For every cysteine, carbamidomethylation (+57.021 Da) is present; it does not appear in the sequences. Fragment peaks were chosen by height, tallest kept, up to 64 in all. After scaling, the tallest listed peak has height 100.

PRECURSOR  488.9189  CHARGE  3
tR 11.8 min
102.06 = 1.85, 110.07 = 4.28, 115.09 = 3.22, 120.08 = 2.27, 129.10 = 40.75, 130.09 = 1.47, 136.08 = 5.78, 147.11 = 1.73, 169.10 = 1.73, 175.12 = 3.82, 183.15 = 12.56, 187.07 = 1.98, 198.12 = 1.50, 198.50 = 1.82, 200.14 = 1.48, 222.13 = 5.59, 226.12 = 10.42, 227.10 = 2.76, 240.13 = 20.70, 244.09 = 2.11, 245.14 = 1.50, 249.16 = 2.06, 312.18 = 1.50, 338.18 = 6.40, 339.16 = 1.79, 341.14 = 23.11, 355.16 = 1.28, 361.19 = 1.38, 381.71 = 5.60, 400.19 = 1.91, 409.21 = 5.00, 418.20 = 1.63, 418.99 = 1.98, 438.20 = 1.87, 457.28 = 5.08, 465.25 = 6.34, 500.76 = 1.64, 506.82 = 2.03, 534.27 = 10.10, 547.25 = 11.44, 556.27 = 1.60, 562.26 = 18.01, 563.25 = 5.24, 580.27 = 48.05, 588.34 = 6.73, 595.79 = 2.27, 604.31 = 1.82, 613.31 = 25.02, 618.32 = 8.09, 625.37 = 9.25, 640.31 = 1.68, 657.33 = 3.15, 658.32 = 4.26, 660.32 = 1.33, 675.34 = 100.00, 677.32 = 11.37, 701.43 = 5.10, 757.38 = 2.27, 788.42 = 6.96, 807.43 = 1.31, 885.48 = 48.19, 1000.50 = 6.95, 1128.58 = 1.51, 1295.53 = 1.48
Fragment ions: {"147.11": "y1 +K", "245.14": "y4^2+ +GRE", "618.32": "y5 +E", "675.34": "y6 +G", "338.18": "y6^2+", "788.42": "y7 +I", "885.48": "y8 +P", "1000.50": "y9 +D", "500.76": "y9^2+", "613.31": "y11^2+ +PQ", "409.21": "y11^3+", "240.13": "b2 +[Gln->pyro-Glu]-QK", "169.10": "b3^2+ +P", "465.25": "b4 +Q", "580.27": "b5 +D", "677.32": "b6 +P", "339.16": "b6^2+", "129.10": "y1-18", "130.09": "y1-17", "657.33": "y6-18", "658.32": "y6-17", "556.27": "y10-17^2+", "604.31": "y11-18^2+", "222.13": "b2-18", "562.26": "b5-18", "187.07": "int(GE)", "198.12": "int(PQ-28)", "226.12": "int(PQ)", "244.09": "int(QD)", "341.14": "int(PQD)", "400.19": "int(GEGR)", "438.20": "int(PQDP)", "102.06": "Imm-E"}
Best candidate: [Gln->pyro-Glu]-QKPQDPIGEGREK
Reliability: high, 99%
Alternative assignments: none
Chemical formula: C62H101N19O22 | Calculated monoisotopic mass: 1463.7369 Da | Explained intensity: 78% | Bond coverage: 9 of 12 | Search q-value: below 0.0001 | Source protein: Amidohydrolase-related domain-containing protein (SMACR_09539, A0A8S9A0V4) | Residues: 84-96 | Protein's organism: Sordaria macrospora | Precursor neutral mass: 1463.735 Da | Residues the ladder does not order: Q1-K2, G10-E12

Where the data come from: Species sampled: Sordaria macrospora. Conditions of this sample: strain: R19027 (wild type); genotype: wild type; genome: PRJNA391581; material: mycelium; time: 7 days; medium: BMM liquid medium; method: trypsin digestion, pH 8. The proteins had been digested by trypsin.